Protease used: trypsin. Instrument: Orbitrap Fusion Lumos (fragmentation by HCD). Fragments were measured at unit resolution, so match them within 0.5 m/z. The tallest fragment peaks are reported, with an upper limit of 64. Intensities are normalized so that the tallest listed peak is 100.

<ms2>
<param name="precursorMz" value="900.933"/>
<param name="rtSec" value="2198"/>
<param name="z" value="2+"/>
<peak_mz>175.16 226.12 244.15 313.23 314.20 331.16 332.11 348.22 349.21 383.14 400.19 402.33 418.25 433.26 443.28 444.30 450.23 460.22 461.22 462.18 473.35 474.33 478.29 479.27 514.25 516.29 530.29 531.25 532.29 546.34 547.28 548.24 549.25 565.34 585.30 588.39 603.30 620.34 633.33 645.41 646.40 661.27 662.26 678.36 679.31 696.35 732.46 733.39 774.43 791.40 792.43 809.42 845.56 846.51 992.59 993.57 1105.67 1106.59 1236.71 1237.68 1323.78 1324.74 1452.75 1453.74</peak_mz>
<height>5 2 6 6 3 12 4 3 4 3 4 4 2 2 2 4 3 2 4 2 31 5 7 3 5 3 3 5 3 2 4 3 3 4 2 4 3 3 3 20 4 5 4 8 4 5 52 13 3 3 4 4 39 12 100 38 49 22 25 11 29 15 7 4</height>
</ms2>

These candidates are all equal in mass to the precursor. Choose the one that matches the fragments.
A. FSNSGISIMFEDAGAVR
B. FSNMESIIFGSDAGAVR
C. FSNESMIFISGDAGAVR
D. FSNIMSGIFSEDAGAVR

C. Matched fragment ions of the b and y series: 6 for A, 12 for B, 18 for C and 8 for D.

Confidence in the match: very high
Ions assigned: [(992.59, "y10"), (732.46, "y8"), (1105.67, "y11"), (845.56, "y9"), (993.57, "y10 M+1"), (473.35, "y5"), (1323.78, "y13"), (1236.71, "y12"), (1106.59, "y11 M+1"), (645.41, "y7"), (1324.74, "y13 M+1"), (733.39, "y8 M+1"), (846.51, "y9 M+1"), (331.16, "b3-H2O"), (1237.68, "y12 M+1"), (678.36, "b6-H2O"), (478.29, "b4"), (1452.75, "y14"), (696.35, "b6"), (474.33, "y5 M+1"), (175.16, "y1"), (349.21, "b3"), (547.28, "b5-H2O"), (461.22, "b4-NH3"), (1453.74, "y14 M+1"), (588.39, "y6"), (809.42, "b7"), (565.34, "b5"), (792.43, "b7-NH3"), (402.33, "y4"), (646.40, "y7 M+1"), (791.40, "b7-H2O"), (450.23, "a4"), (479.27, "b4 M+1"), (460.22, "b4-H2O")]